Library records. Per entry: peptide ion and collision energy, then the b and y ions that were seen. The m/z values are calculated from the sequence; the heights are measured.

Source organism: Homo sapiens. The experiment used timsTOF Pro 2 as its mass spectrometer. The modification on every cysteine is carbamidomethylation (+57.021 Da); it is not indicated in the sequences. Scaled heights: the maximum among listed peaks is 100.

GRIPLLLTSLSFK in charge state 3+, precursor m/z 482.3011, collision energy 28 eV
294.181	30	y2
327.214	48	b3
381.213	12	y3
537.351	100	b5
581.329	15	y5
650.435	57	b6
682.377	26	y6
795.461	45	y7
951.599	45	b9

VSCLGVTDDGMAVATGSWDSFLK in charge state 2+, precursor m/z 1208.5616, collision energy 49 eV
260.197	16	y2
347.138	41	b3
407.265	23	y3
460.222	36	b4
494.297	34	y4
517.244	69	b5
609.324	51	y5
616.312	59	b6
717.360	21	b7
795.404	33	y6
832.387	37	b8
882.436	8	y7
939.457	47	y8
947.414	41	b9
1004.435	13	b10
1040.505	52	y9
1111.542	100	y10
1135.476	15	b11
1206.513	32	b12
1210.610	21	y11
1281.647	22	y12
1305.581	38	b13
1376.618	31	b14
1412.688	9	y13
1469.709	9	y14
1477.666	9	b15
1534.688	3	b16
1584.736	15	y15
1621.720	21	b17
1699.763	26	y16

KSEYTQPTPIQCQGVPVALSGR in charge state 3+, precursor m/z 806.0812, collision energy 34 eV
319.172	29	y3
350.211	24	y7^2
432.257	14	y4
468.227	23	b8^2
503.294	24	y5
508.240	28	b4
572.301	29	y11^2
573.295	33	b10^2
602.362	11	y6
609.288	24	b5
637.325	16	b11^2
699.415	100	y7
717.340	6	b12^2
737.346	42	b6
741.398	50	y14^2
781.369	43	b13^2
791.922	34	y15^2
798.483	15	y8
809.880	33	b14^2
834.399	32	b7
855.505	27	y9
859.414	33	b15^2
904.478	33	y17^2
935.447	21	b8
983.563	42	y10
1143.594	25	y11
1145.584	31	b10
1271.652	12	y12
1273.642	14	b11
1433.673	18	b12

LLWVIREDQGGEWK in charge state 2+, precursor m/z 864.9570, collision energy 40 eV
333.192	100	y2
512.323	22	b4
704.336	11	y6
781.508	10	b6
948.406	15	y8
1025.578	12	b8
1217.591	11	y10
1316.659	44	y11
1396.722	10	b12
1502.739	24	y12

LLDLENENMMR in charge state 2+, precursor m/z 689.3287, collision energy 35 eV
306.159	18	y2
342.202	100	b3
437.200	33	y3
455.286	59	b4
551.243	9	y4
680.285	25	y5
698.372	24	b6
794.328	81	y6
827.415	10	b7
923.371	23	y7
1036.455	35	y8
1151.482	52	y9
1264.566	47	y10

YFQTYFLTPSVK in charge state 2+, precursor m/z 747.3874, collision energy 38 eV
311.139	18	b2
333.213	40	y3
430.266	100	y4
439.198	19	b3
531.314	46	y5
540.245	12	b4
644.398	10	y6
791.466	11	y7
954.529	30	y8
1055.577	16	y9
1064.509	20	b8
1183.636	17	y10

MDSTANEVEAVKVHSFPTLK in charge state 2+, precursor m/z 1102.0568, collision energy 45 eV
458.297	38	y4
692.398	64	y6
749.277	100	b7
829.457	65	y7
1056.620	26	y9
1226.726	27	y11
1355.768	13	y12
1697.922	49	y15

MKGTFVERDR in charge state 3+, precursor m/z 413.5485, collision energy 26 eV
411.217	35	y6^2
446.247	18	y3
490.251	35	y8^2
554.299	100	y9^2
565.280	91	b5
575.290	15	y4

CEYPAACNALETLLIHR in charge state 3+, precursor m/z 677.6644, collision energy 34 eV
290.081	46	b2
312.178	31	y2
425.262	91	y3
441.264	100	y7^2
453.144	73	b3
497.806	24	y8^2
538.346	22	y4
621.234	58	b5
651.430	22	y5
670.361	32	y11^2
692.271	53	b6
705.880	48	y12^2
741.398	12	y13^2
752.478	22	y6
789.925	32	y14^2
881.520	52	y7
966.344	26	b8
994.604	24	y8
1037.381	27	b9
1065.641	10	y9
1150.466	49	b10
1179.684	29	y10
1339.715	10	y11
1410.752	30	y12
1481.789	31	y13